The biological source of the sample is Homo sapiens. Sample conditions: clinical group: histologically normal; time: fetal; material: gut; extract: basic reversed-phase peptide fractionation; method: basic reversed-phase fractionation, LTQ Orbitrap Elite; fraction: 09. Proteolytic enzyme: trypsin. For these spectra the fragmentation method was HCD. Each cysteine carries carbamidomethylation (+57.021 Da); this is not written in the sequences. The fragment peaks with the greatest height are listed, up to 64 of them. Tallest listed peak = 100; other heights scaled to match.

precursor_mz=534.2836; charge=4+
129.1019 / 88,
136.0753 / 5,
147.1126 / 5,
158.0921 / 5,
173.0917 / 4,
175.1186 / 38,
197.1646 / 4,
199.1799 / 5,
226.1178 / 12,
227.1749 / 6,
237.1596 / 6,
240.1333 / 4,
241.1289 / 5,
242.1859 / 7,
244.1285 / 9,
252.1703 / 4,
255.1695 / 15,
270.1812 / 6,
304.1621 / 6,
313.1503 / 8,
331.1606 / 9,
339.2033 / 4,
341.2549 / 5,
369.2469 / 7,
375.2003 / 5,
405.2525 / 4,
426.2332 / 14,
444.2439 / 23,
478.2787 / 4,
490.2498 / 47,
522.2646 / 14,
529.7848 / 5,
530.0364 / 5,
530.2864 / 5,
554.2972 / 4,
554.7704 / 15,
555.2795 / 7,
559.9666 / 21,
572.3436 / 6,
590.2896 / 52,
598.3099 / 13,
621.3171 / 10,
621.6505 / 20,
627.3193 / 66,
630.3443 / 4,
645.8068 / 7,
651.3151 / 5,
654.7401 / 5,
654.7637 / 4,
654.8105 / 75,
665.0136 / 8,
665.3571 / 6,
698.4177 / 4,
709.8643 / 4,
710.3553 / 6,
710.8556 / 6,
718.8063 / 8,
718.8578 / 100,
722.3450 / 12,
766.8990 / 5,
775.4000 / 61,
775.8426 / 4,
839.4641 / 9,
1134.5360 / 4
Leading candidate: (ac)-VLSDKLKEAETRAEFAER (99%)
Mods: acetylation on the N-terminus
Elemental formula: C92H152N26O32
Mass error: -0.6 ppm
Precursor neutral mass: 2133.105 Da
Stretches of unproven order: T11-R12, A13-E14
Fragment matches: 175.1186 = y(1); 304.1621 = y(2); 375.2003 = y(3); 522.2646 = y(4); 722.3450 = y(6); 490.2498 = y(8)²⁺; 554.7704 = y(9)²⁺; 590.2896 = y(10)²⁺; 654.8105 = y(11)²⁺; 718.8578 = y(12)²⁺; 775.4000 = y(13)²⁺; 559.9666 = y(14)³⁺; 598.3099 = y(15)³⁺; 627.3193 = y(16)³⁺; 665.0136 = y(17)³⁺; 255.1695 = b(2); 478.2787 = b(8)²⁺; 158.0921 = y(1)-NH3; 645.8068 = y(11)-H2O²⁺; 237.1596 = b(2)-H2O; 227.1749 = a(2); 529.7848 = parent-H2O⁴⁺; 242.1859 = internal KL; 244.1285 = internal DK; 313.1503 = internal SDK-H2O; 331.1606 = internal SDK; 444.2439 = internal LSDK; 530.0364 = parent-H2O⁴⁺ iso1; 530.2864 = parent-H2O⁴⁺ iso2